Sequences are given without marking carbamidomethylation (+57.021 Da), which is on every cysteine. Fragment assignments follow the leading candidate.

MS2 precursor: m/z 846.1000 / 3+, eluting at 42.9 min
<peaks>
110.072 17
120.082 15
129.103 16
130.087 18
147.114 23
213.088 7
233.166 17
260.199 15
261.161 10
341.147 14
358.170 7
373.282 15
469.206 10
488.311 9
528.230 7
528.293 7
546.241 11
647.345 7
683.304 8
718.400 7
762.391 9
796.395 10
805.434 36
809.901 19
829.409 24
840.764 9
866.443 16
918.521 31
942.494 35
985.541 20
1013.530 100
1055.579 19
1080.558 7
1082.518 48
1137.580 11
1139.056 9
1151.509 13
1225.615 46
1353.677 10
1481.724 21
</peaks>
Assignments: 147.11 = y1; 260.20 = y2; 373.28 = y3; 488.31 = y4; 718.40 = y6; 805.43 = y7; 918.52 = y8; 1055.58 = y9; 528.29 = y9++; 762.39 = y13++; 829.41 = b7; 942.49 = b8; 1013.53 = b9; 1225.62 = b11; 1353.68 = b12; 1481.72 = b13; 809.90 = b14++; 866.44 = b15++; 1082.52 = b19++; 1139.06 = b20++; 129.10 = y1-H2O; 130.09 = y1-NH3; 647.35 = y11-H2O++; 985.54 = a9; 213.09 = internal PD; 341.15 = internal PDQ; 469.21 = internal PDQQ; 110.07 = H immonium
Match: AETIREELAPDQQHLSTEDLIK
Chance of being right: 0.90
Modified residues: none
Monoisotopic mass: 2535.2817 Da
Share of listed intensity explained: 83%
Backbone bonds with an ion: 13 of 21
Protein: Centrosomal protein of 76 kDa (CEP76, Q8TAP6)
Protein positions: 33-54
Taxon: Homo sapiens
Precursor neutral mass: 2535.278 Da

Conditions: The sample was prepared from Homo sapiens. Precursor fragmentation: HCD.